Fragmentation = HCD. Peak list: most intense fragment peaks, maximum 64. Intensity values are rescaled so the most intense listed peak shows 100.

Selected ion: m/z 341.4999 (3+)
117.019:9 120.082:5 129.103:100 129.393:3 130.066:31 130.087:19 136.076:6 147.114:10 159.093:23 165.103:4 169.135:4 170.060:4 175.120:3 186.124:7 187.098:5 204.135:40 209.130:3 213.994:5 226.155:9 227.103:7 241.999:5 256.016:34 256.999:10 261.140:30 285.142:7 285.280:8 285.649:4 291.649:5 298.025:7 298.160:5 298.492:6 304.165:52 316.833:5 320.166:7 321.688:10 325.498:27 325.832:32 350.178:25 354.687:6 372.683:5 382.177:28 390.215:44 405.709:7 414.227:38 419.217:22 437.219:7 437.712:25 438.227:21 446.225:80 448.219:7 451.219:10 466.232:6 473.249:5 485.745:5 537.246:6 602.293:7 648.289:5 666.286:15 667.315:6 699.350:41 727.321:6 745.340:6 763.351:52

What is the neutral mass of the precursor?
Multiplying (m/z − 1.00728) by 3 gives a neutral mass of 1021.478 Da.

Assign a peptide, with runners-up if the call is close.
1. MKPEM(ox)WGK	confident

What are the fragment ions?
129.103 (y1-H2O), 130.087 (y1-NH3), 147.114 (y1), 159.093 (Imm-W), 186.124 (y2-H2O), 187.098 (y3-NH3²⁺), 204.135 (y2), 320.166 (precursor-CH4SO³⁺), 350.178 (y6-CH4SO²⁺), 382.177 (y6²⁺), 390.215 (y3), 414.227 (y7-CH4SO²⁺), 437.219 (y7-H2O²⁺), 437.712 (y7-NH3²⁺), 446.225 (y7²⁺), 473.249 (y4-CH4SO), 537.246 (y4), 602.293 (y5-CH4SO), 648.289 (y5-H2O), 699.350 (y6-CH4SO), 745.340 (y6-H2O), 763.351 (y6)

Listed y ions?
y1, y2, y3, y4, y6 and y7.

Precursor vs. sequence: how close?
m/z (calc) = 341.4981; error = +5.2 ppm.

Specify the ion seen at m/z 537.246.
What appears at m/z 537.246 is y4, namely the last 4 residues (MWGK), charge 1+.

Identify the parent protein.
Eukaryotic translation initiation factor 3 subunit C-like protein (EIF3CL, B5ME19), residues 394 to 401; it is shared, with other genes numbering 1.